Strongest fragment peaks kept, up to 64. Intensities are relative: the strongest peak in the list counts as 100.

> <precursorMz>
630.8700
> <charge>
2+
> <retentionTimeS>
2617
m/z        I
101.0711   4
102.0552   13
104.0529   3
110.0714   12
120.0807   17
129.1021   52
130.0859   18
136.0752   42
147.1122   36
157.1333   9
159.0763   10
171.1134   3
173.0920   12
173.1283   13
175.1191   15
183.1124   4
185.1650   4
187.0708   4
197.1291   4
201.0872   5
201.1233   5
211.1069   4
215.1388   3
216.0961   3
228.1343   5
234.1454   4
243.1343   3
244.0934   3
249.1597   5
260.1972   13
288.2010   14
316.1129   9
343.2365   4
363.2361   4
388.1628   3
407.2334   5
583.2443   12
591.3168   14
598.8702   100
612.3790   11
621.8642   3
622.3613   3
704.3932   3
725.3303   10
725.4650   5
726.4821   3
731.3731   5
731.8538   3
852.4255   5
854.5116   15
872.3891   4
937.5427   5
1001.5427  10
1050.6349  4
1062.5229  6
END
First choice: RATGIILEM(ox)IK [0.99]
Modified residues: oxidation on M9
Formula: C55H101N15O16S
Calculated mass: 1259.7271 Da
Intensity explained: 51%
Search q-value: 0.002
From protein: RuvB-like helicase (100122898, A0A7M7H228)
Location: 58-68
Order not shown by the fragments: R1-I6
Assignments: y1 (147.1122), y2 (260.1972), y3 (407.2334), b6 (612.3790), b7 (725.4650), b7^2+ (363.2361), b8 (854.5116), b9 (1001.5427), y1-H2O (129.1021), y1-NH3 (130.0859), b9-CH4SO (937.5427), b10-CH4SO (1050.6349), p-CH4SO^2+ (598.8702), p-H2O^2+ (621.8642), p-NH3^2+ (622.3613), imm. E (102.0552), imm. M (104.0529)

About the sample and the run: Origin (species): Nasonia vitripennis. Cleaved with trypsin. Analysis was carried out on Q Exactive HF.